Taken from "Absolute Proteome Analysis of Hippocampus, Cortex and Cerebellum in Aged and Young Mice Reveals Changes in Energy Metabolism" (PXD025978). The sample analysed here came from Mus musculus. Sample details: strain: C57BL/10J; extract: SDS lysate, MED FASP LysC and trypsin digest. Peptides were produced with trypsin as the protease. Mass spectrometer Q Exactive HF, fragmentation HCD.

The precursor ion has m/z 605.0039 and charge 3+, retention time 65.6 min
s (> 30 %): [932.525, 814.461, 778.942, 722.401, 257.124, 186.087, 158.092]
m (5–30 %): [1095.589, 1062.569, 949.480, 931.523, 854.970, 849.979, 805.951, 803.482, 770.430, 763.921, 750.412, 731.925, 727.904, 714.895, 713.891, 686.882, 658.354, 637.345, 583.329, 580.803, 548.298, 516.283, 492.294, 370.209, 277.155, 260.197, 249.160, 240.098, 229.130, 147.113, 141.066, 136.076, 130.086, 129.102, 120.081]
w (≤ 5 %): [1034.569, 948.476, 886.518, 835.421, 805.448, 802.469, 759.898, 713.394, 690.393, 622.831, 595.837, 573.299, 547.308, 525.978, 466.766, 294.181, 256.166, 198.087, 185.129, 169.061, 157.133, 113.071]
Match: NAAIAVLENTVREREK
Est. probability: 0.99
Other possibilities: none close
Chemical formula: C76H133N25O26; Monoisotopic mass: 1811.9854 Da; Error: +2.5 ppm; Species: Mus musculus
What each peak is: 129.10 = y1-H2O, 130.09 = y1-NH3, 147.11 = y1, 157.13 = AI-CO internal, 158.09 = a2, 169.06 = b2-NH3, 185.13 = AI internal, 186.09 = b2, 229.13 = a3, 240.10 = b3-NH3, 256.17 = AAI internal, 257.12 = b3, 370.21 = b4, 516.28 = y8++, 580.80 = y9++, 637.35 = y10++, 686.88 = y11++, 713.39 = y12-H2O++, 713.89 = y12-NH3++, 722.40 = y12++, 770.43 = y13-NH3++, 778.94 = y13++, 805.45 = y14-H2O++, 805.95 = y14-NH3++, 814.46 = y14++, 849.98 = y15++